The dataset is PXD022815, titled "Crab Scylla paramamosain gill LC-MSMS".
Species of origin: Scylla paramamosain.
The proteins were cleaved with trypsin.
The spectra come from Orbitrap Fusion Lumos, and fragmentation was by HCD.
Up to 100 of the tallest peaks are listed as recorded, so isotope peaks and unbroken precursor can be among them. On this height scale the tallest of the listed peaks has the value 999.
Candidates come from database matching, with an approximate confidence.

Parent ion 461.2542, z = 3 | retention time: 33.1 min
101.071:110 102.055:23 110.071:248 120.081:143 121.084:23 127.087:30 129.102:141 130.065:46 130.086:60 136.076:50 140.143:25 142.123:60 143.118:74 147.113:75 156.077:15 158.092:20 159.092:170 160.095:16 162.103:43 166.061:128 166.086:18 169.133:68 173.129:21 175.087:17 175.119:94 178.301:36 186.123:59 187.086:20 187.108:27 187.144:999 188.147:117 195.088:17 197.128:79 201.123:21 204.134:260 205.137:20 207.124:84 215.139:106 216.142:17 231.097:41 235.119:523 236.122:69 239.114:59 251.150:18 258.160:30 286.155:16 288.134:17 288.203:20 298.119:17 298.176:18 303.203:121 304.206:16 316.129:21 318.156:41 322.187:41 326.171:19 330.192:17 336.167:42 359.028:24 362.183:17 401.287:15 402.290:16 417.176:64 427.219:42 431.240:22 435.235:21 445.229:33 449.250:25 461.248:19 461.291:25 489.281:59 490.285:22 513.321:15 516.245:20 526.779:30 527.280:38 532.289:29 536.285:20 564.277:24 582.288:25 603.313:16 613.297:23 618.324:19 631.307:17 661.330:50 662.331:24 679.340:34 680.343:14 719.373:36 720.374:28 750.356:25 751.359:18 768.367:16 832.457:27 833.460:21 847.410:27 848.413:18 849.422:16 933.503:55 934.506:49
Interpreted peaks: 102.055 Imm-E, 110.071 Imm-H, 129.102 y1-H2O, 130.086 y1-NH3, 147.113 y1, 159.092 Imm-W, 160.095 Imm-W 13C, 186.123 y2-H2O, 187.108 y2-NH3, 187.144 a2, 188.147 a2 13C, 197.128 b2-H2O, 204.134 y2, 205.137 y2 13C, 207.124 PH-CO internal, 215.139 b2, 216.142 b2 13C, 231.097 TE internal, 235.119 PH internal, 236.122 PH internal 13C, 239.114 HT internal, 258.160 WV-CO internal, 286.155 WV internal, 288.134 EW-CO internal, 298.119 EW-H2O internal, 303.203 y3, 304.206 y3 13C, 316.129 EW internal, 318.156 PHT-H2O internal, 336.167 PHT internal, 417.176 TEW internal, 431.240 b4-H2O, 445.229 TITE internal, 449.250 b4, 489.281 y4, 490.285 y4 13C, 516.245 TEWV internal, 526.779 y9-H2O^2, 527.280 y9-H2O^2 13C, 532.289 b5-H2O, 618.324 y5, 679.340 PHTITE internal, 680.343 PHTITE internal 13C, 719.373 y6, 720.374 y6 13C, 832.457 y7, 833.460 y7 13C, 933.503 y8, 934.506 y8 13C
Candidates, best first:
  TLPHTITEWVGK (99%)
Mods: none; Elemental formula: C64H100N16O18; Mass error: +0.4 ppm; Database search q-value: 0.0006; Source protein: Alpha-2-macroglobulin (O3P69_017494, A0AAW0TWQ8); Taxon: Scylla paramamosain; Precursor neutral mass: 1380.741 Da; Cleavage: one end was not made by the enzyme; Order not shown by the fragments: T1-L2, P3-H4